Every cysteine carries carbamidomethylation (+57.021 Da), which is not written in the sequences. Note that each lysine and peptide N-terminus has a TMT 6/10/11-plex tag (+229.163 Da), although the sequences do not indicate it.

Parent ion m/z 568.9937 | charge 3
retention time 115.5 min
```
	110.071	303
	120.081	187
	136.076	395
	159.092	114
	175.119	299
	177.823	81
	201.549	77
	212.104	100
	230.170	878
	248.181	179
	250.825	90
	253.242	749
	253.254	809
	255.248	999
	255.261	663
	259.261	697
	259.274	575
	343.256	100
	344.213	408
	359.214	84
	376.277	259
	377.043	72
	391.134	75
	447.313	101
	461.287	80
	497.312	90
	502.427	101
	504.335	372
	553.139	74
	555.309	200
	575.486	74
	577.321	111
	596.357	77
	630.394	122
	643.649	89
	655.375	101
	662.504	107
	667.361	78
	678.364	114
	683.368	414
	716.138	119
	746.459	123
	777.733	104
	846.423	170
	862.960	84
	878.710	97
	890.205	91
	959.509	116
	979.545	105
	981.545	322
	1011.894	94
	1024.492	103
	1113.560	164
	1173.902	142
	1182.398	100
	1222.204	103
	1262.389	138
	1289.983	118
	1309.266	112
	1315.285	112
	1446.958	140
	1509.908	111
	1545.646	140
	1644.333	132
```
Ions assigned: 136.076 is imm. Y; 230.170 is whole tag; 344.213 is b1; 376.277 is y1; 447.313 is y2; 504.335 is y3; 555.309 is b3; 655.375 is a4; 683.368 is b4; 746.459 is y5; 846.423 is b5; 959.509 is b6
Best match: NPNQYLELGAK
Confidence: very strong
Lower-ranked matches: none found
Bonds covered: 8 of 10
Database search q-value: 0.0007
Source protein: AFG3 family protein (MGAL_10B040840, A0A8B6DJM9)
Residues: 311-321
Measured neutral mass: 1703.959 Da

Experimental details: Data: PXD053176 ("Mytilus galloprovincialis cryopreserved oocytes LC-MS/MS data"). Sample origin: Mytilus galloprovincialis. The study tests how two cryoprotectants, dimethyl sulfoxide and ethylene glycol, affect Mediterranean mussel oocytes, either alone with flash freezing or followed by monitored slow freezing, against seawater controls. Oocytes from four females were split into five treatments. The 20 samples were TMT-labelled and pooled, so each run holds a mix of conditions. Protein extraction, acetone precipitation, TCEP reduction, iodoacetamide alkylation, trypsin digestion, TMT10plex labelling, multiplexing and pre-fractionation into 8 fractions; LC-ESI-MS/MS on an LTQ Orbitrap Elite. Enzyme: trypsin. Measured on LTQ Orbitrap Elite.